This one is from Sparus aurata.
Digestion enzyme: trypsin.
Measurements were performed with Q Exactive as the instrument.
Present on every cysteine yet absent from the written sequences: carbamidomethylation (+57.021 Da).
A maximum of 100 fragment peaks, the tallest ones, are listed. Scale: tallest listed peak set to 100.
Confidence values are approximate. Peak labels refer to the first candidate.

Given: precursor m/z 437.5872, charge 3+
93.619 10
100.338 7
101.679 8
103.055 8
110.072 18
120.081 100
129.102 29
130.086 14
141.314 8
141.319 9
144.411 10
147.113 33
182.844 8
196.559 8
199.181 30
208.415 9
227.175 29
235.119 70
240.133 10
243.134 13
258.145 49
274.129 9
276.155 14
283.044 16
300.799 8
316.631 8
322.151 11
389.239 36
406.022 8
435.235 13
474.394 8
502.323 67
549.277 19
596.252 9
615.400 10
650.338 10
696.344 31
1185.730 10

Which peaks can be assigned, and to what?
y1 +K 147.113 | y2 +E 276.155 | y3 +L 389.239 | y4 +L 502.323 | y5 +I 615.400 | b2 +HP 235.119 | b3 +S 322.151 | b4 +L 435.235 | b5 +N 549.277 | b6 +F 696.344 | y1-18 129.102 | y1-17 130.086 | y2-18 258.145 | int IL-28 199.181 | int IL 227.175 | int LE 243.134 | imm. H 110.072 | imm. F 120.081

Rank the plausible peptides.
  HPSLNFILLEK (confidence 0.99)